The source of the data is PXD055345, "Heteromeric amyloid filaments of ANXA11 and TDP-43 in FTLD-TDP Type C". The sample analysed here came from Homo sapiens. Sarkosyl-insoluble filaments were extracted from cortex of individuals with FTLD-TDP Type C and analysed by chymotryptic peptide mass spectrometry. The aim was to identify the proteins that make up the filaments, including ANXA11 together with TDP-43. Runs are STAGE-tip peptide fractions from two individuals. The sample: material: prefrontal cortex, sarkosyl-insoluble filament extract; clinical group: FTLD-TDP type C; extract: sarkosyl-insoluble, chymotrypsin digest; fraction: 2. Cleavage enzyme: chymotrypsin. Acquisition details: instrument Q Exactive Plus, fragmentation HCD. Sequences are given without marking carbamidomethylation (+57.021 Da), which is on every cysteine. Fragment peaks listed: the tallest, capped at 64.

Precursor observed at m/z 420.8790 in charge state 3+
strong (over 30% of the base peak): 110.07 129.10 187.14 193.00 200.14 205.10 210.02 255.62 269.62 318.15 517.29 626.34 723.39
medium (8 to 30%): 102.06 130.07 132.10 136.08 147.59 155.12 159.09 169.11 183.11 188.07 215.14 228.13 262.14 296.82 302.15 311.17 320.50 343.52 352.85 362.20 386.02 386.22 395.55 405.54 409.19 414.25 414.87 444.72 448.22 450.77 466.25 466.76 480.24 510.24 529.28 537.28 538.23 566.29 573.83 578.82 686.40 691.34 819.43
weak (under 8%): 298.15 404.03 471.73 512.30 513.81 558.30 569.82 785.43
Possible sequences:
  HRDEPPRAPW (99%)
Chemical formula: C56H81N19O15; Calculated monoisotopic mass: 1259.6160 Da; From protein: YLP motif-containing protein 1 (YLPM1, P49750); Protein's organism: Homo sapiens; Neutral mass: 1259.615 Da; Order not shown by the fragments: H1-R2, P9-W10
Marked peaks: 269.62 is b(4)^2 | 626.34 is y(5) | 318.15 is b(5)^2 | 723.39 is y(6) | 110.07 is imm H | 480.24 is b(8)^2 | 444.72 is b(7)^2 | 538.23 is b(4) | 302.15 is y(2) | 409.19 is b(3) | 159.09 is imm W | 529.28 is y(4) | 102.06 is imm E | 147.59 is b(2)^2 | 362.20 is y(6)^2 | 510.24 is a(4) | 471.73 is b(8)-NH3^2